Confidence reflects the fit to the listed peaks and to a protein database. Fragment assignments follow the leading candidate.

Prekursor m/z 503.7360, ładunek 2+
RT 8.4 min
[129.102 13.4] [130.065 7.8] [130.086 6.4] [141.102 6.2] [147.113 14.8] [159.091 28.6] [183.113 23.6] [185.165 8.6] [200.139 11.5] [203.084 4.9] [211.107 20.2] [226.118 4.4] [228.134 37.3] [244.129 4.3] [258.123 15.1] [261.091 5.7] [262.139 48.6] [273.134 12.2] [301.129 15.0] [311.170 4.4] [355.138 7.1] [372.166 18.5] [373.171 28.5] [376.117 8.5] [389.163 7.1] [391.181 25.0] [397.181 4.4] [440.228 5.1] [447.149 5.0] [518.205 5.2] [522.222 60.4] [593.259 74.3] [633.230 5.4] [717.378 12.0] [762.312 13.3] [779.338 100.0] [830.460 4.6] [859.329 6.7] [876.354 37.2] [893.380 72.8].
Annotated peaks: 147.113 [y1 +K]; 262.139 [y2 +D]; 391.181 [y3 +E]; 522.222 [y4 +M]; 593.259 [y5 +A]; 779.338 [y6 +W]; 893.380 [y7 +N]; 228.134 [b2 +IN]; 129.102 [y1-H2O]; 130.086 [y1-NH3]; 244.129 [y2-H2O]; 373.171 [y3-H2O]; 762.312 [y6-NH3]; 876.354 [y7-NH3]; 211.107 [b2-NH3]; 200.139 [a2]; 203.084 [int(AM)]; 258.123 [int(WA)]; 261.091 [int(ME)]; 273.134 [int(NW-CO)]; 301.129 [int(NW)]; 372.166 [int(NWA)]; 376.117 [int(MED)]; 389.163 [int(WAM)]; 518.205 [int(WAME)]; 159.091 [imm(W)]
Candidate: INWAMEDK - confident, 99%
Elemental formula: C44H67N11O14S
Theoretical neutral mass: 1005.4590 Da
Mass error: -1.5 ppm
Share of listed intensity explained: 87%
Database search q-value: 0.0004
Observed mass: 1005.457 Da

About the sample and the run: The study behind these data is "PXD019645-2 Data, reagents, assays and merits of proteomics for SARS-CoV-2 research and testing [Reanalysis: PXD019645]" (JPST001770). Cleavage enzyme: trypsin. Measurements were performed with Orbitrap Fusion Lumos as the instrument.